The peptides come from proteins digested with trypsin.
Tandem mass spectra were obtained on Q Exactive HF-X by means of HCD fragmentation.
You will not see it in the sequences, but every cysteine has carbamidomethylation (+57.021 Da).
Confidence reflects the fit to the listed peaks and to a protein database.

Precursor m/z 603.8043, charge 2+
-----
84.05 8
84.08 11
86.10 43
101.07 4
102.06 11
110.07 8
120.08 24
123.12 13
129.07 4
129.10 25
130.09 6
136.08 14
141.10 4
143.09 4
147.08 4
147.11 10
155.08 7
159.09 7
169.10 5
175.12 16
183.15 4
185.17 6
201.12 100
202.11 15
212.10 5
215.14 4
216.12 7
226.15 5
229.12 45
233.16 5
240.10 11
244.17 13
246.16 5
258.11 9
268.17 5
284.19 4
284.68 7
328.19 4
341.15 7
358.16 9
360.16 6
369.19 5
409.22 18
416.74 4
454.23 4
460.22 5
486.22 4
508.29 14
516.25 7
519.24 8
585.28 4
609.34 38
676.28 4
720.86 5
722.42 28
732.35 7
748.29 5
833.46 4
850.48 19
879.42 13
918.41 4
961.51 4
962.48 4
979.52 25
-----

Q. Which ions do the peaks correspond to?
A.
- 147.11: y1
- 519.24: y5
- 732.35: y7
- 879.42: y8
- 229.12: b2
- 328.19: b3
- 129.10: y1-H2O
- 130.09: y1-NH3
- 201.12: a2
- 84.05: imm E-H2O
- 84.08: imm K-NH3
- 86.10: imm L/I
- 102.06: imm E
- 120.08: imm F

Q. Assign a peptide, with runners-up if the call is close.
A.
- DLVFNVGEDAK	0.99
Likely interfering peptide: DIEQLTVYAR (2+, m/z 604.32): y1 175.12, y2 246.16, b3 358.16, y3 409.22, b4 486.22, y4 508.29, y5 609.34, y6 722.42, y7 850.48, b8 962.48, y8 979.52